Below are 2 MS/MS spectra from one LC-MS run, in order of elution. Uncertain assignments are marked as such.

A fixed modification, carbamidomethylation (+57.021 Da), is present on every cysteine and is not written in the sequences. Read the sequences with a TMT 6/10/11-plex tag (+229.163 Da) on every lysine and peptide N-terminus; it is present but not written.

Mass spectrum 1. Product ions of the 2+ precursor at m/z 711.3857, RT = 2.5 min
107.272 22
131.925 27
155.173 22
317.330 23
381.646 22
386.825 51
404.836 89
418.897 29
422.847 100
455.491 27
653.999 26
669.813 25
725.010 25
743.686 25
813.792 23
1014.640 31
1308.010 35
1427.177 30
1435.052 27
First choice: no reliable match
Observed mass: 1420.757 Da

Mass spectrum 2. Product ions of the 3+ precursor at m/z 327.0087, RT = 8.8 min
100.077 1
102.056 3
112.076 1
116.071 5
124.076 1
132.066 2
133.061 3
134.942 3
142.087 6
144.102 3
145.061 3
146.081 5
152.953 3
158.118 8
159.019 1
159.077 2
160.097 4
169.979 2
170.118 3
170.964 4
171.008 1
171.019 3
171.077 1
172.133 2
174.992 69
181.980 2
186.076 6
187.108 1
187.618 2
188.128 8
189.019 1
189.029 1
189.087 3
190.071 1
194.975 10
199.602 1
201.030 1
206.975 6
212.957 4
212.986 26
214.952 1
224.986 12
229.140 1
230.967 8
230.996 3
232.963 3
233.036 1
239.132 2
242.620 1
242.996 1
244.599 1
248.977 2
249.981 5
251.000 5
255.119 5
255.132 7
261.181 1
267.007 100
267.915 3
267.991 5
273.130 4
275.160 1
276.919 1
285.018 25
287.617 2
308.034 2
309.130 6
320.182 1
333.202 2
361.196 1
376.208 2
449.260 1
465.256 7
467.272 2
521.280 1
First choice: unidentified
Observed mass: 978.004 Da

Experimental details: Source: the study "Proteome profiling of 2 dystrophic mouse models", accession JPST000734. This one is from Mus musculus. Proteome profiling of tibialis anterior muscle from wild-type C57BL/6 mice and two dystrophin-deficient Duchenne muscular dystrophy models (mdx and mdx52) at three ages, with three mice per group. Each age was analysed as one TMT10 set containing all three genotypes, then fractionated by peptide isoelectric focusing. Conditions of this sample: strain: C57BL/6 background; material: tibialis anterior muscle; health: mixed: healthy and Duchenne muscular dystrophy models; multiplexed genotypes: wild type, mdx, mdx52 (3 mice each); fraction: IEF fraction 37. Digestion protease: trypsin. Peptides were fragmented with HCD and the spectra were recorded on Q Exactive.